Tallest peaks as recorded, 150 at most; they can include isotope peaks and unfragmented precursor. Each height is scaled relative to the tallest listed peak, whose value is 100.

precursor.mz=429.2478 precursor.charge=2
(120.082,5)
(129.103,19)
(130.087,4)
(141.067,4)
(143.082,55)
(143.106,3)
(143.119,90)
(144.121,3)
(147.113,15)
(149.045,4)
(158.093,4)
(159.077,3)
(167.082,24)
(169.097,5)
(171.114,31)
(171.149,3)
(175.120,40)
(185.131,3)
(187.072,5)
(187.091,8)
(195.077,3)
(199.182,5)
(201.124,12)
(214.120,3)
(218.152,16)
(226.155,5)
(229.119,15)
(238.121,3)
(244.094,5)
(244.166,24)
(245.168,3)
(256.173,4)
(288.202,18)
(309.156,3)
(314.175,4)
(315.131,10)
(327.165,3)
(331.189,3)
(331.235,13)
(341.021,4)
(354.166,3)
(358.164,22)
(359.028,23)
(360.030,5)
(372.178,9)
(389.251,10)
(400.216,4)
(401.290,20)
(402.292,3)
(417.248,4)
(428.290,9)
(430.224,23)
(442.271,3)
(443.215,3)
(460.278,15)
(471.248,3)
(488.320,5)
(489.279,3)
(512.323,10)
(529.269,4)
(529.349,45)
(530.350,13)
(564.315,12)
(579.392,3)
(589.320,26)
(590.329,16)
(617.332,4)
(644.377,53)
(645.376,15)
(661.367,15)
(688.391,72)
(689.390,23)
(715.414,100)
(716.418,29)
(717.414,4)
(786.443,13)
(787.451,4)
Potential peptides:
- AAADQILR	99%
Matched intensity: 38%; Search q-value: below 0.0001; Protein: Protein EXPORTIN 1A (XPO1, Q9SMV6); Organism: Arabidopsis thaliana; Precursor neutral mass: 856.481 Da; Stretches of unproven order: none
Matched peaks:
* 143.082 = b2
* 158.093 = y1-17
* 175.120 = y1
* 214.120 = b3
* 288.202 = y2
* 314.175 = y5-17^2+
* 315.131 = internal ADQ
* 401.290 = y3
* 402.292 = y3 iso1
* 512.323 = y4-17
* 529.349 = y4
* 530.350 = y4 iso1
* 644.377 = y5
* 645.376 = y5 iso1
* 715.414 = y6
* 716.418 = y6 iso1

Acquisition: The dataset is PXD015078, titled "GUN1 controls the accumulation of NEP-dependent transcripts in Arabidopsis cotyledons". organism=Arabidopsis thaliana. Recorded for this sample: strain: Col-0; genotype: wild type; material: seedlings (cotyledons); treatment: lincomycin; time: 6 days after sowing; extract: soluble protein fraction. The peptides result from digestion with trypsin. The instrument used was Q Exactive.